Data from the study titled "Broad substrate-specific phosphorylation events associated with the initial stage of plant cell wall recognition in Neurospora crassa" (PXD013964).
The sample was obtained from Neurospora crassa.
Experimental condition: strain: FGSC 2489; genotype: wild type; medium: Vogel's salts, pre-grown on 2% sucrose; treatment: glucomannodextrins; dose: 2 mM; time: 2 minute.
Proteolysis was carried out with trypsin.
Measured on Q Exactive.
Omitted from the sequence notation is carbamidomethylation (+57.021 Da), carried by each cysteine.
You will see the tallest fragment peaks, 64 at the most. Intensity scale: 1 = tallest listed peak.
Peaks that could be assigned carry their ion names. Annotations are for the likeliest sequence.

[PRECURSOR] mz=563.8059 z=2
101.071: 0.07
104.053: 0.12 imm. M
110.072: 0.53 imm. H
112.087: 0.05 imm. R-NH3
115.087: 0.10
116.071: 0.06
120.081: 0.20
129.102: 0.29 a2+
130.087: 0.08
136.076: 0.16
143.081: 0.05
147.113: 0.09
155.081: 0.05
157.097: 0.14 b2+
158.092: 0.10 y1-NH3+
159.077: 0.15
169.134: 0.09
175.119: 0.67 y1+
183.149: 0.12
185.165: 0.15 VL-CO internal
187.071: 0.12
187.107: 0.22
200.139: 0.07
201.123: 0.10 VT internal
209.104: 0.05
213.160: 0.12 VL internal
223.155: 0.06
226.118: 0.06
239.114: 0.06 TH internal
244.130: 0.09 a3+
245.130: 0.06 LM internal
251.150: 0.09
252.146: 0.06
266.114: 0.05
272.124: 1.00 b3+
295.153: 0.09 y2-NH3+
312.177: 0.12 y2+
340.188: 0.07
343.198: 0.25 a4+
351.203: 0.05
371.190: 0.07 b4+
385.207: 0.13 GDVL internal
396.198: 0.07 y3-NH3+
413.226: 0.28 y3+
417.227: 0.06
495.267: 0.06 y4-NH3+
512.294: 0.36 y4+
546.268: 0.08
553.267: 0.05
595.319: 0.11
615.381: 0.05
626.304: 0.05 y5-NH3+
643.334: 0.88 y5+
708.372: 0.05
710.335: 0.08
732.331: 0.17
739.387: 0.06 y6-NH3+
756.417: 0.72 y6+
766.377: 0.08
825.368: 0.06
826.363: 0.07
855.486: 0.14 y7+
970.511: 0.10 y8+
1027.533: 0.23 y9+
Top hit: VGDVLMVTHR
ID confidence: very high, 99%
PTMs: none
Molecular formula: C48H83N15O14S
Precursor error: +0.7 ppm
Cleavages seen: 9 of 9
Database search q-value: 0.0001
Taxon: Neurospora crassa
Residues whose order the peaks leave open: none